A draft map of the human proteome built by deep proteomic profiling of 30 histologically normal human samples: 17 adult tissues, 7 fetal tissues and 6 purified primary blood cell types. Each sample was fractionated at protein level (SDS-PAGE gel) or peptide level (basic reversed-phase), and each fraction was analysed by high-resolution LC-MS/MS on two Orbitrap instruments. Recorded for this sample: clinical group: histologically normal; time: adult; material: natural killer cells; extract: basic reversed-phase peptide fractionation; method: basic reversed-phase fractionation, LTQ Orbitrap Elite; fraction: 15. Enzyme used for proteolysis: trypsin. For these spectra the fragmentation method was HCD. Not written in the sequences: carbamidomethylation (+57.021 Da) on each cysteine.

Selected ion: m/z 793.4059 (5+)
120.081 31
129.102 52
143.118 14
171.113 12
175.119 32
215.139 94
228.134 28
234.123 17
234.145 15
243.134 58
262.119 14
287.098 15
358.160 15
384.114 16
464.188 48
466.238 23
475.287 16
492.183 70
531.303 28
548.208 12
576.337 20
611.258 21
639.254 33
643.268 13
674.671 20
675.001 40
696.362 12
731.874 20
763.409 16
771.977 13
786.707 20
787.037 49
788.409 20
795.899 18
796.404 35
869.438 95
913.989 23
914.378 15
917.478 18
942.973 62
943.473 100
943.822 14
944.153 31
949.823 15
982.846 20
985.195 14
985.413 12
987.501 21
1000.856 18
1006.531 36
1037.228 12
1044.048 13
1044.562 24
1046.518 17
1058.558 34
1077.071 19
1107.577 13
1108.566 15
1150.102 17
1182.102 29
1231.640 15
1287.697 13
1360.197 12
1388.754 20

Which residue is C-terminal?
Lysine, i.e. K.

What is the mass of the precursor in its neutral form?
Evaluating 5 × (m/z − 1.00728) gives 3961.993 Da.

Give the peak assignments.
120.081 = F immonium | 129.102 = y1-H2O | 215.139 = a2 | 228.134 = internal GVA | 234.145 = y2 | 243.134 = b2 | 287.098 = internal DGN | 358.160 = b3 | 475.287 = y4 | 576.337 = y5 | 643.268 = b6 | 696.362 = y18+++ | 763.409 = y13++ | 788.409 = y20+++ | 913.989 = y16++ | 917.478 = y8 | 949.823 = y24+++ | 982.846 = y25+++ | 987.501 = y17++ | 1006.531 = y26+++ | 1044.048 = y18++ | 1046.518 = y9 | 1058.558 = y28+++ | 1107.577 = y29+++ | 1108.566 = y19++ | 1150.102 = y20-CH4SO++ | 1182.102 = y20++ | 1231.640 = y21++ | 1287.697 = y11 | 1360.197 = y23++ | 1388.754 = y12

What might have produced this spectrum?
IEDGNNFGVAVQEKVFELM(+15.99)TSLHTKLEGFHTQISK
Probability: 99%

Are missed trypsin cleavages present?
Yes: after K14 and K25 (2 in all).

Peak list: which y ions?
y2, y4, y5, y8, y9, y11, y12, y13, y16, y17, y18, y19, y20, y21, y23, y24, y25, y26, y28 and y29.